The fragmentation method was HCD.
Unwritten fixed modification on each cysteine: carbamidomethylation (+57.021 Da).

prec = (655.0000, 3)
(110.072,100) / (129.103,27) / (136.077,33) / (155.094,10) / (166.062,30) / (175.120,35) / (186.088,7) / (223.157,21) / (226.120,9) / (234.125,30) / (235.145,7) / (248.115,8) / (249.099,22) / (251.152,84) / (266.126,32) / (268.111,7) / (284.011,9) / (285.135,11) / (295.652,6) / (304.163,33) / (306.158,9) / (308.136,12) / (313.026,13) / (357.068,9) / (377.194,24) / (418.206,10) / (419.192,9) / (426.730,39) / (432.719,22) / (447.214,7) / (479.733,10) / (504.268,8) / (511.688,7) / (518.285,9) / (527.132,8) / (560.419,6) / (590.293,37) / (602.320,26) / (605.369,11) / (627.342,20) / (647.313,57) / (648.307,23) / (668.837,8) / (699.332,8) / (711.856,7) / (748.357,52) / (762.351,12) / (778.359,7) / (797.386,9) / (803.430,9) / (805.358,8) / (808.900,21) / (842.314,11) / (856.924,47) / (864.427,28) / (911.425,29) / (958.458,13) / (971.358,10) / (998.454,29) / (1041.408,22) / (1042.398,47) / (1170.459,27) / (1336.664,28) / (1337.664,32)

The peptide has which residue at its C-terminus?
That is arginine (R).

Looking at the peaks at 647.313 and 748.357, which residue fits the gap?
They sit 101.044 apart, and that matches threonine (T) (residue mass 101.048).

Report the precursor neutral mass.
1961.978 Da; that is (m/z − 1.00728) times 3.

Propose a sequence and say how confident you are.
LHPAHAPQISYTGPSSSGR - 99%

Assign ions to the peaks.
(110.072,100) [immonium H] / (129.103,27) [?] / (136.077,33) [immonium Y] / (155.094,10) [?] / (166.062,30) [?] / (175.120,35) [y1] / (186.088,7) [?] / (223.157,21) [a2] / (226.120,9) [internal PQ] / (234.125,30) [?] / (235.145,7) [?] / (248.115,8) [?] / (249.099,22) [?] / (251.152,84) [b2] / (266.126,32) [?] / (268.111,7) [?] / (284.011,9) [?] / (285.135,11) [?] / (295.652,6) [y6^2+] / (304.163,33) [?] / (306.158,9) [internal HPA] / (308.136,12) [?] / (313.026,13) [?] / (357.068,9) [?] / (377.194,24) [internal PAHA] / (418.206,10) [?] / (419.192,9) [internal YTGP] / (426.730,39) [b8^2+] / (432.719,22) [?] / (447.214,7) [y9-H2O^2+] / (479.733,10) [?] / (504.268,8) [?] / (511.688,7) [?] / (518.285,9) [?] / (527.132,8) [?] / (560.419,6) [?] / (590.293,37) [y6] / (602.320,26) [?] / (605.369,11) [?] / (627.342,20) [b6] / (647.313,57) [y7] / (648.307,23) [?] / (668.837,8) [y13^2+] / (699.332,8) [?] / (711.856,7) [?] / (748.357,52) [y8] / (762.351,12) [?] / (778.359,7) [?] / (797.386,9) [?] / (803.430,9) [?] / (805.358,8) [?] / (808.900,21) [?] / (842.314,11) [?] / (856.924,47) [y17^2+] / (864.427,28) [?] / (911.425,29) [y9] / (958.458,13) [?] / (971.358,10) [?] / (998.454,29) [y10] / (1041.408,22) [?] / (1042.398,47) [?] / (1170.459,27) [?] / (1336.664,28) [y13] / (1337.664,32) [y13 isotope]

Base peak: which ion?
m/z 110.072 = immonium H; the immonium ion of histidine.

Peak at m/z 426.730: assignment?
You are looking at b8^2+ at m/z 426.730, which corresponds to the first 8 residues (LHPAHAPQ), charge 2+.

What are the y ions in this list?
y1, y6, y7, y8, y9, y10, y13 and y17.

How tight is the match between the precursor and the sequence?
Error in ppm: +3.8 (calculated m/z 654.9975).